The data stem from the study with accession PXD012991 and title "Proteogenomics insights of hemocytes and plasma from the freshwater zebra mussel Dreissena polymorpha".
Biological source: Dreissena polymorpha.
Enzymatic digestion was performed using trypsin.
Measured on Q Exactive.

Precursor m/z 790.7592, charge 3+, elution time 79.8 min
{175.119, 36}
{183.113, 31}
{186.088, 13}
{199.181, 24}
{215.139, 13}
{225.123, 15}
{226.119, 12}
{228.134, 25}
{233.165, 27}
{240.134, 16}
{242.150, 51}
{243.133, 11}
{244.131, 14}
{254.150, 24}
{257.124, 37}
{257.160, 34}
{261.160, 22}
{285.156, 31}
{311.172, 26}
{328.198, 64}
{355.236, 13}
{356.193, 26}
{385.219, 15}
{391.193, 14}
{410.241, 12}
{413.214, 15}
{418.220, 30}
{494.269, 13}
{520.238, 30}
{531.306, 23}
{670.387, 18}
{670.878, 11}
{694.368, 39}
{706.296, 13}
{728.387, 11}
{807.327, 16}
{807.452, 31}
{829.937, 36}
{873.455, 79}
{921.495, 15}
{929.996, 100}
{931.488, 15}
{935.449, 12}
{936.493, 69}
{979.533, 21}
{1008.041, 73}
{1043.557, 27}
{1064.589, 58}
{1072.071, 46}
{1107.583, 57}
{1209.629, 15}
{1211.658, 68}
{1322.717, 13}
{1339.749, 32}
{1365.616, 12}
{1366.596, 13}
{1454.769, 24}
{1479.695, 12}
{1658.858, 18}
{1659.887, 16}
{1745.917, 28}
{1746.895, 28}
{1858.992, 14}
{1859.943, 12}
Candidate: GVAGAGVLSGFDKFKELYLGWR
Est. probability: 99%
PTMs: none; Error: +1.1 ppm; Bond coverage: 18 of 21; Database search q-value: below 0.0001; Protein match: ADP/ATP translocase (DPMN_023716, A0A9D4RBM8); Species: Dreissena polymorpha; Measured neutral mass: 2369.256 Da; Order not shown by the fragments: G1-V2, G10-F11, G20-W21
Fragment matches: y15^2 (929.996) | y14^2 (873.455) | y17^2 (1008.041) | y7 (936.493) | y9 (1211.658) | a5 (328.198) | y8 (1064.589) | y20^2 (1107.583) | y19^2 (1072.071) | y5 (694.368) | internal-AGAG (257.124) | y13^2 (829.937) | y1 (175.119) | a4 (257.160) | y10 (1339.749) | y6 (807.452) | b4 (285.156) | y3 (418.220) | y14 (1745.917) | y18^2 (1043.557) | b5 (356.193) | b3 (228.134) | y11 (1454.769) | y4 (531.306) | y16^2 (979.533) | y13 (1658.858) | b17-17 (1659.887) | a6 (385.219) | internal-EL-18 (225.123) | b6 (413.214) | internal-DK (244.131) | y15 (1858.992) | y10-17 (1322.717) | internal-GAG (186.088) | b7-18 (494.269) | internal-EL-28 (215.139) | internal-EL (243.133)